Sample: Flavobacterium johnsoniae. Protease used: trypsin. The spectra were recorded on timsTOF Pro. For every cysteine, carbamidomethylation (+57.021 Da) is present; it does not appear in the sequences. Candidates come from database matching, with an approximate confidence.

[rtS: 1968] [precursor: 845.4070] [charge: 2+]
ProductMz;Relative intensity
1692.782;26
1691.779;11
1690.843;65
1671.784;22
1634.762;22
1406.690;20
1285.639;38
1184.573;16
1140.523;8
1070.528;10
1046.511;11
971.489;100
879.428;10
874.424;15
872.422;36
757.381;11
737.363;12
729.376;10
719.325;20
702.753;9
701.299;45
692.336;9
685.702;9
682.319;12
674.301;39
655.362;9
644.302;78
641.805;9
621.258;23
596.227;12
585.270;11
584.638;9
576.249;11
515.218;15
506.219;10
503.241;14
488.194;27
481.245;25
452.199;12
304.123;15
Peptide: SESTTNVVN(+0.98)IYGNYK
Est. probability: 99%
Also possible: none in contention
Calculated mass: 1688.7893 Da; Precursor error: +6.0 ppm; Matched intensity: 50%; Backbone bonds with an ion: 8 of 14; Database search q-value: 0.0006; Neutral mass: 1688.799 Da
Peaks accounted for:
y4: 481.245
b5-H2O: 488.194
b5: 506.219
y5: 644.302
b7-H2O: 701.299
b7: 719.325
y13²⁺: 737.363
y6: 757.381
y7: 872.422
y8: 971.489
b10: 1046.511
y10: 1184.573
y11: 1285.639